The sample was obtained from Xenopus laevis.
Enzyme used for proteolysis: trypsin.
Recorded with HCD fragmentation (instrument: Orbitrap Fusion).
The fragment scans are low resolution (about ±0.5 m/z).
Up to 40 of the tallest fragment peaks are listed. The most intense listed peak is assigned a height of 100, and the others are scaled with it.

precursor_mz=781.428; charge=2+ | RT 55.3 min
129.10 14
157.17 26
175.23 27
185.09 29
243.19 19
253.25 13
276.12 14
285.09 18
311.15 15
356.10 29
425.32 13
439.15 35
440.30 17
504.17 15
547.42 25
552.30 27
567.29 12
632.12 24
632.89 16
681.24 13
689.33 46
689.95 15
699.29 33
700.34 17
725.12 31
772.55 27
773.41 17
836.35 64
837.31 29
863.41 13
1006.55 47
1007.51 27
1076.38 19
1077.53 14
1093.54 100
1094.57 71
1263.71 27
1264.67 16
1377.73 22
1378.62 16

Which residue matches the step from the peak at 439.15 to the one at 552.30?
Subtraction gives 113.15, which matches the residue mass of leucine or isoleucine (L/I) (113.08).

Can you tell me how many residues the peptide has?
14 residues long.

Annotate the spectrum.
a(2) or y(1)-H2O (157.17), y(1) (175.23), b(2) (185.09), y(2) (276.12), b(4) (356.10), y(3) (439.15), y(9) 2+ (547.42), y(4) (552.30), y(5)-H2O (681.24), y(12) 2+ (689.33), y(5) (699.29), y(5) iso1 (700.34), y(13) 2+ (725.12), precursor-H2O 2+ (772.55), y(6) (836.35), y(6) iso1 (837.31), b(9) (863.41), y(8) (1006.55), y(8) iso1 (1007.51), y(9) (1093.54), y(9) iso1 (1094.57), y(11) (1263.71), y(11) iso1 (1264.67), y(12) (1377.73), y(12) iso1 (1378.62)

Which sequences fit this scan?
IANGLSGIHFIYTR, 99%

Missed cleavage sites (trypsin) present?
No missed cleavages.